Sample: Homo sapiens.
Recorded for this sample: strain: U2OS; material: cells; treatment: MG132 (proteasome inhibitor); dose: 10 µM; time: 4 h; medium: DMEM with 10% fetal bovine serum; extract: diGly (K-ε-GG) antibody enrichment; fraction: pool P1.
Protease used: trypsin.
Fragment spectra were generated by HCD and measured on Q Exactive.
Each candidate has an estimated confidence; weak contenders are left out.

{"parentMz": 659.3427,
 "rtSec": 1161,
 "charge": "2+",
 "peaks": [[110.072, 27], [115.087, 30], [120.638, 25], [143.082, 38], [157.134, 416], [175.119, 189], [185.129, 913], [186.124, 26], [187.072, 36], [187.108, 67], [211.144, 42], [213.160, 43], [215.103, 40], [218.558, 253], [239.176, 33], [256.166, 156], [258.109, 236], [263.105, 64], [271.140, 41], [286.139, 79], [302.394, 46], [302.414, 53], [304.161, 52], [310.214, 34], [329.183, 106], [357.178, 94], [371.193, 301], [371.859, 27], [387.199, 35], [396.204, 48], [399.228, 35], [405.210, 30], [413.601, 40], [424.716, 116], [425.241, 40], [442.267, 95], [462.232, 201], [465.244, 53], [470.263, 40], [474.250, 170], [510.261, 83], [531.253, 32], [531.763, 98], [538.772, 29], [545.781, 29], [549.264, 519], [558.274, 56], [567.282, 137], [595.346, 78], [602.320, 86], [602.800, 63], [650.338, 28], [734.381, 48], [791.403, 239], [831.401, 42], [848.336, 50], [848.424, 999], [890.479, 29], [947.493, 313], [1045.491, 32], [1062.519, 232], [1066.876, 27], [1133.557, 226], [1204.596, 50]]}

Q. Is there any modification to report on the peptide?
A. Yes, list a diglycine remnant of ubiquitin on K7.

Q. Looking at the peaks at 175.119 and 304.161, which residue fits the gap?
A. The gap is 129.042, which matches glutamate (E), residue mass 129.043.

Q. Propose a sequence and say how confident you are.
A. LAADVGK[GG]SGTER
Match confidence: secure, 99%
Other possibilities: n/a

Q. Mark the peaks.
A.
- 848.424: y7
- 185.129: b2
- 549.264: y5
- 157.134: a2
- 947.493: y8
- 371.193: b4
- 791.403: y6
- 258.109: int AAD
- 1062.519: y9
- 1133.557: y10
- 462.232: y4
- 175.119: y1
- 474.250: y8++
- 256.166: b3
- 567.282: y10++
- 424.716: y7++
- 531.763: y9++
- 442.267: a5
- 357.178: int AADV
- 286.139: int ADV
- 187.108: int DV-CO
- 602.800: y11++
- 558.274: y10-H2O++
- 465.244: y8-H2O++
- 304.161: y2
- 1204.596: y11
- 396.204: y6++
- 831.401: y7-NH3
- 215.103: int DV
- 470.263: b5
- 143.082: int AA
- 187.072: int AD
- 387.199: y3-H2O
- 531.253: y5-H2O
- 1045.491: y9-NH3
- 115.087: int AA-CO
- 405.210: y3
- 650.338: parent-H2O++

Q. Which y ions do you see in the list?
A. y1, y2, y3, y4, y5, y6, y7, y8, y9, y10 and y11.

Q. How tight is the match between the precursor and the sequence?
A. The error is +1.8 ppm, given a calculated m/z of 659.3415.

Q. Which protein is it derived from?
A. ADP/ATP translocase 3 (SLC25A6, P12236), residues 141 to 152.